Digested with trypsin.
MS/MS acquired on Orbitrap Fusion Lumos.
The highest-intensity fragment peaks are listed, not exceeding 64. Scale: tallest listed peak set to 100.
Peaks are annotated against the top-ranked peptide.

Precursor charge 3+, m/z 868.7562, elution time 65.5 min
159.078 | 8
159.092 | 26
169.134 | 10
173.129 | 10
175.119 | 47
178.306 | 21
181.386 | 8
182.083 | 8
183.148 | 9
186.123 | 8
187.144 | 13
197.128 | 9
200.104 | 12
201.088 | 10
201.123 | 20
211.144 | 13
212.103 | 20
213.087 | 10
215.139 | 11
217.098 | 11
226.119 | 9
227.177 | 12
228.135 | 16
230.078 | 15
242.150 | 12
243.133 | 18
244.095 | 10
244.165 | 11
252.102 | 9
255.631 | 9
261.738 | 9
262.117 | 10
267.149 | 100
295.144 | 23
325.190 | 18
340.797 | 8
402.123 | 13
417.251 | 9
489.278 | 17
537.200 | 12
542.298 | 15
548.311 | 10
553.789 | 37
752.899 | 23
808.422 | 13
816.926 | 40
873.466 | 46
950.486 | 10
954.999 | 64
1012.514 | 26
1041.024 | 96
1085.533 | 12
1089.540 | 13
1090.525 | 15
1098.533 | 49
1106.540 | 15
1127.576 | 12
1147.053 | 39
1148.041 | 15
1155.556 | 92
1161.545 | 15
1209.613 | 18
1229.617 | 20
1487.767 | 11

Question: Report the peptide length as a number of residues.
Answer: Its length is 22 residues.

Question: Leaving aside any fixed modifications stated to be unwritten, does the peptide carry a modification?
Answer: No, there is none to report.

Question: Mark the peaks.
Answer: 173.129 is IS-CO internal | 175.119 is y1 | 200.104 is QA internal | 201.088 is AE internal | 201.123 is IS internal | 228.135 is NI internal | 230.078 is ND internal | 242.150 is IQ internal | 244.095 is EN internal | 262.117 is FN internal | 267.149 is a2 | 295.144 is b2 | 402.123 is NDGD internal | 489.278 is y4 | 553.789 is y9(2+) | 752.899 is y13(2+) | 808.422 is y14-NH3(2+) | 816.926 is y14(2+) | 873.466 is y15(2+) | 954.999 is y16(2+) | 1012.514 is y17(2+) | 1041.024 is y18(2+) | 1089.540 is y9-NH3 | 1098.533 is y19(2+) | 1147.053 is y20-NH3(2+) | 1155.556 is y20(2+) | 1487.767 is y13-NH3

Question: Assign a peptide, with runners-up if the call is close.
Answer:
1. FFNDGDYIQAVLDRNFAENISR (99%)

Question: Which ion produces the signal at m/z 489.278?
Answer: At m/z 489.278: y4, corresponding to the last 4 residues (NISR), charge 1+.

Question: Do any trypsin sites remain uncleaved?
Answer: The peptide has 1, after R14.

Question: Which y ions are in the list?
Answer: y1, y4, y9, y13, y14, y15, y16, y17, y18, y19 and y20.